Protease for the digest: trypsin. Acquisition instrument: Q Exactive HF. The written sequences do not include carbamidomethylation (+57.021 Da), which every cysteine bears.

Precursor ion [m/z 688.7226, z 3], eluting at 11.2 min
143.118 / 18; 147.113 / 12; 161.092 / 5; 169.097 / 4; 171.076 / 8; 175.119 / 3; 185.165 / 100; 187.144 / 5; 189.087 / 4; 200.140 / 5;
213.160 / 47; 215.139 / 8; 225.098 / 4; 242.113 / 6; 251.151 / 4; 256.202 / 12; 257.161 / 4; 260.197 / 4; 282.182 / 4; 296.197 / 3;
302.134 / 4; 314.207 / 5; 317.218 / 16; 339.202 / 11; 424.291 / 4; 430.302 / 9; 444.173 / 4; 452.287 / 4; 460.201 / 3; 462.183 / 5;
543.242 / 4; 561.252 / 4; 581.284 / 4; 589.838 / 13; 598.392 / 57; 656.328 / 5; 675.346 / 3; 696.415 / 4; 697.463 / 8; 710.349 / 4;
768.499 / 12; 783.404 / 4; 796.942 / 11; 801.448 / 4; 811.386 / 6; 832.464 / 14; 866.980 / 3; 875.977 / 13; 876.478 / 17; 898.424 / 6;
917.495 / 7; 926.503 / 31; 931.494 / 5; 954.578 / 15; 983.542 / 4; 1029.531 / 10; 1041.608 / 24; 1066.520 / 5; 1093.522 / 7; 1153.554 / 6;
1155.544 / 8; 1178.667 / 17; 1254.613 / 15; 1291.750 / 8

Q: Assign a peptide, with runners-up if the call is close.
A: VLTSASDVLHSWAVPALGIK
Conf.: 99%

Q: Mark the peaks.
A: y1 at 147.113, int. TS-CO at 161.092, int. PA at 169.097, int. TS-H2O at 171.076, a2 at 185.165, int. LT-CO at 187.144, int. TS at 189.087, b2 at 213.160, int. LT at 215.139, int. HS at 225.098, int. LH at 251.151, y2 at 260.197, int. PAL at 282.182, b3-H2O at 296.197, int. SDV at 302.134, b3 at 314.207, y3 at 317.218, int. AVPA at 339.202, y4 at 430.302, int. PALGI at 452.287, y11++ at 589.838, y6 at 598.392, b7-H2O at 656.328, b13-H2O++ at 675.346, y7 at 697.463, y8 at 768.499, y15++ at 796.942, y16++ at 832.464, y17-H2O++ at 866.980, y17++ at 875.977, y17++ M+1 at 876.478, y18-H2O++ at 917.495, y18++ at 926.503, y9 at 954.578, y10 at 1041.608, y11 at 1178.667, y12 at 1291.750

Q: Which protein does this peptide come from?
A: Cytochrome c oxidase subunit 2 (cox2, I6NKN9, Locusta migratoria), residues 152 to 171 (not unique: other genes encoding it, 1).